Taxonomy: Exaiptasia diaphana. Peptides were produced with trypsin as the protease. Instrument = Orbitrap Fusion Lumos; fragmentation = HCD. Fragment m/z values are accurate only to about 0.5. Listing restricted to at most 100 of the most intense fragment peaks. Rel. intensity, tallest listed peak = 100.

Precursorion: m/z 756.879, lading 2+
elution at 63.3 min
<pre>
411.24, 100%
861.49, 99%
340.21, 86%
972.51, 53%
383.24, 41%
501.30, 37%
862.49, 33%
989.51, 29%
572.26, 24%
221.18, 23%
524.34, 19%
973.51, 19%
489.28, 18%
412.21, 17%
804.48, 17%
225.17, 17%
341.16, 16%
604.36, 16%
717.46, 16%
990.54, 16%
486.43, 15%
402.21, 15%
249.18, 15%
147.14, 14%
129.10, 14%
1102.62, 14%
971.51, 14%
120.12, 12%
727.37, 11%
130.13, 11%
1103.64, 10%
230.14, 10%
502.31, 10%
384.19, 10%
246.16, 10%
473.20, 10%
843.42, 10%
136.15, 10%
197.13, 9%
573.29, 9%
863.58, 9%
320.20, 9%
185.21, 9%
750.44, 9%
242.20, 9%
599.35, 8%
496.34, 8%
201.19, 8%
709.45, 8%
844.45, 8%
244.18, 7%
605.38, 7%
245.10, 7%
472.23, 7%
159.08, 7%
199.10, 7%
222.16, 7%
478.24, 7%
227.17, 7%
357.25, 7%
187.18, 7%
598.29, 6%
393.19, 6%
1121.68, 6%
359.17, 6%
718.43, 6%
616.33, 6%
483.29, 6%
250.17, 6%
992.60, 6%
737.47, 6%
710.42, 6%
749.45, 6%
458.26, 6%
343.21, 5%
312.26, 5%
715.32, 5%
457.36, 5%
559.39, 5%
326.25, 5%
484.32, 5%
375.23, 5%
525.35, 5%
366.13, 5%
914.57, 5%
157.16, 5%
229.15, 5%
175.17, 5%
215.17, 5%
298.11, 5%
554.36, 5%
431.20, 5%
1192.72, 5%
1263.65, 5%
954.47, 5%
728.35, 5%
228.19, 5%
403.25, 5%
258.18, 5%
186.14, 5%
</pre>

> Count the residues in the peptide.
A total of 14 residues.

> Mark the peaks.
y1+ +K at 147.14, y2+ +V at 246.16, y3+ +E at 375.23, y4+ +N at 489.28, y5+ +D at 604.36, y6+ +L at 717.46, y7+ +S at 804.48, y8+ +G at 861.49, y9+ +Q at 989.51, y10+ +L at 1102.62, b2+ +[Gln->pyro-Glu]-QL at 225.17, b3+ +D at 340.21, b4+ +A at 411.24, b5+ +L at 524.34, b7+ +QG at 709.45, y1-H2O+ at 129.10, y2-NH3+ at 229.15, y3-H2O+ at 357.25, y4-NH3+ at 472.23, y9-H2O+ at 971.51, y9-NH3+ at 972.51, y9-H2O++ at 486.43, b4-H2O+ at 393.19, a2+ at 197.13, a3+ at 312.26, a4+ at 383.24, a5+ at 496.34, b4+ M+1 at 412.21, b5+ M+1 at 525.35, y5+ M+1 at 605.38, y6+ M+1 at 718.43, y8+ M+1 at 862.49, y9-NH3+ M+1 at 973.51, y9+ M+1 at 990.54, y10+ M+1 at 1103.64

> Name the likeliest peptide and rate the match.
#1 [Gln->pyro-Glu]-QLDALQGSLDNEVK (confident)

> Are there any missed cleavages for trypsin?
It has none.

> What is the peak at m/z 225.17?
The signal at m/z 225.17 is annotated b2+: the first 2 residues (QL), charge 1+.